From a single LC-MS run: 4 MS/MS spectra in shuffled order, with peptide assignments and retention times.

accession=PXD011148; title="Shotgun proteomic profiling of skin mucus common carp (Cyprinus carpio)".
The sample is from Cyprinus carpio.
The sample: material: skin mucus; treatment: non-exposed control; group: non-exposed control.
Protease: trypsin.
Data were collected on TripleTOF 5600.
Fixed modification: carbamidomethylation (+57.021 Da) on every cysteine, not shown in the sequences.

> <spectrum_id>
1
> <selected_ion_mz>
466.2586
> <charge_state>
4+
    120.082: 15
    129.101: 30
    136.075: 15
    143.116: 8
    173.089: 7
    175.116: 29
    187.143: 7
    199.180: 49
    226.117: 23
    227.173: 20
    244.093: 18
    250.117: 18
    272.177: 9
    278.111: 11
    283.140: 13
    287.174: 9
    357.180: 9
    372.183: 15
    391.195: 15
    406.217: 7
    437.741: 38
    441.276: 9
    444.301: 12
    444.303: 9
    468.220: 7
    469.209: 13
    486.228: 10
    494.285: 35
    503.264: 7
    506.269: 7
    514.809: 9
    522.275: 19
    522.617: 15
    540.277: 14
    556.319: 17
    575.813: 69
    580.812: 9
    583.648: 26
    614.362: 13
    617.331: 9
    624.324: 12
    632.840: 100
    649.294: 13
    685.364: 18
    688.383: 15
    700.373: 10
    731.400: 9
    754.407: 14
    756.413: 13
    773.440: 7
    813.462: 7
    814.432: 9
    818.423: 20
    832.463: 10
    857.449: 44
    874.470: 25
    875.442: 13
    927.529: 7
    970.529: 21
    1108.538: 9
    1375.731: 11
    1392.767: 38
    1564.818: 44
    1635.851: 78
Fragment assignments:
136.08	imm(Y)
175.12	y1
199.18	a2
227.17	b2
244.09	internal AGD
250.12	internal NY-CO
278.11	internal NY
287.17	y4^2
391.20	internal NYI
437.74	y7^2
444.30	y3
494.29	y8^2
503.26	y12^3
522.28	y13^3
556.32	y4-NH3
575.81	y9^2
580.81	b11^2
583.65	y15^3
624.32	y10-NH3^2
632.84	y10^2
685.36	y5-NH3
688.38	y11-NH3^2
754.41	y12^2
756.41	y6-NH3
773.44	y6
818.42	y14^2
857.45	b8-H2O
874.47	y7
970.53	b9-H2O
1375.73	y11-NH3
1392.77	y11
1564.82	y13
1635.85	y14
Sequence: ILAGDKNYITAEELRR (prob. 0.99)
Retention time: 34.8 min

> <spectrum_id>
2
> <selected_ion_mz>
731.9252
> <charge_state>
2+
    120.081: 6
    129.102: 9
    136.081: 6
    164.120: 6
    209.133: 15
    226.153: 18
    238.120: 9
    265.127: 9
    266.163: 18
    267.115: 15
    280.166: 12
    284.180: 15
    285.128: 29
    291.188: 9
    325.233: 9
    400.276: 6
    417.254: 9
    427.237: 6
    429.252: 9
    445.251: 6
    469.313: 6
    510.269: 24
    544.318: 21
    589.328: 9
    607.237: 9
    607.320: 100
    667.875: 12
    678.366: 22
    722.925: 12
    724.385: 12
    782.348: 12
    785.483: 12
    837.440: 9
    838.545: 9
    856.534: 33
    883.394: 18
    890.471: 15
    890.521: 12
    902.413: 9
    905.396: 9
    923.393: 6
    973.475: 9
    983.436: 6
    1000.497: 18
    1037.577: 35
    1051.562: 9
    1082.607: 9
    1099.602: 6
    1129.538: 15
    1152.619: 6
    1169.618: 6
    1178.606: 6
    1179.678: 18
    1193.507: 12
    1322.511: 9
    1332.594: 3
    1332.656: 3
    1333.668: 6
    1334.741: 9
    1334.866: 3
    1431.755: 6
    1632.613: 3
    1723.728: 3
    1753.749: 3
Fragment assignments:
120.08	imm(F)
129.10	y1-H2O
226.15	b2
266.16	y2-H2O
510.27	y4
607.32	y5
667.88	y12^2
678.37	y6
722.93	prec-H2O^2
785.48	b7
856.53	b8
890.52	y8
1037.58	y9
1179.68	b11
1334.74	y12
Sequence: KPTVFVLAPPEHK (prob. 0.99)
Retention time: 30.1 min

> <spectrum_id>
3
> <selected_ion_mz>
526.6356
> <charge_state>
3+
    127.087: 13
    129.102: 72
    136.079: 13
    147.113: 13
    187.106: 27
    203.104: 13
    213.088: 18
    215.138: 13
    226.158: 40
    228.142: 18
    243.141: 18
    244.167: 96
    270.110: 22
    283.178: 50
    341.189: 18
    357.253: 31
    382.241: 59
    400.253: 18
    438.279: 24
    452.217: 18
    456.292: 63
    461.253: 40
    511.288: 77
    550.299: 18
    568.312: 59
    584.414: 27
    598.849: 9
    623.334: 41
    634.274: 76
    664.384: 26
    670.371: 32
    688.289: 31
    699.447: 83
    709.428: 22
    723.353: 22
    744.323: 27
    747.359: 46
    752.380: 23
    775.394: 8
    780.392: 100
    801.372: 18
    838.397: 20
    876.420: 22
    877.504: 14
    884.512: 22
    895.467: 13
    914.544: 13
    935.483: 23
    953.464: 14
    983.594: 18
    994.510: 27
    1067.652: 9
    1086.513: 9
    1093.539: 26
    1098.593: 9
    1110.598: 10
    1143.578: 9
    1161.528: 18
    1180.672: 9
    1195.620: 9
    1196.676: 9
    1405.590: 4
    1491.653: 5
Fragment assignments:
127.09	a2
129.10	y1-H2O
147.11	y1
244.17	y2
270.11	internal GPD
283.18	b3
357.25	y3
382.24	b4
511.29	b5
550.30	b6-H2O
568.31	b6
584.41	y5
699.45	y6
780.39	b8
1093.54	b11
Sequence: GPKVEGPDVDVKIPK (prob. 0.99)
Retention time: 29.1 min

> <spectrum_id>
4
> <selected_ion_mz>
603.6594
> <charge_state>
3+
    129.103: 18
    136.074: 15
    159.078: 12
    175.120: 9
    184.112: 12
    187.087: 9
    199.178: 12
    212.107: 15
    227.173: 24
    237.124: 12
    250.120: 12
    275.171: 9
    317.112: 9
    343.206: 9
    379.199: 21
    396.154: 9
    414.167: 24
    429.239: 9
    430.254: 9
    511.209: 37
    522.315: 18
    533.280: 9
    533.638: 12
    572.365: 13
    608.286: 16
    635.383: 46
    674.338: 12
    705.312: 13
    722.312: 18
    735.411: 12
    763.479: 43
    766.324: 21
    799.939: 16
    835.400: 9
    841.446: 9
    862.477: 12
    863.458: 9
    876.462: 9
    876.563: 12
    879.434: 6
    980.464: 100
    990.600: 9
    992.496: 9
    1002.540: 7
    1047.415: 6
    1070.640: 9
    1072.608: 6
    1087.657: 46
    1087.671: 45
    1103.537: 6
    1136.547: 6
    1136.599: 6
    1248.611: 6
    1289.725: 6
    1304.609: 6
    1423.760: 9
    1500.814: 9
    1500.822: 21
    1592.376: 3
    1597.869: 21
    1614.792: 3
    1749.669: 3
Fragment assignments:
175.12	y1
635.38	y5
722.31	b7
763.48	y6
876.56	y7
990.60	y8
1070.64	y9-NH3
1087.66	y9
1289.73	y11
1500.81	y13
1597.87	y14
Sequence: NPPPNSDPNIKIFTVR (prob. 0.99)
Retention time: 43.0 min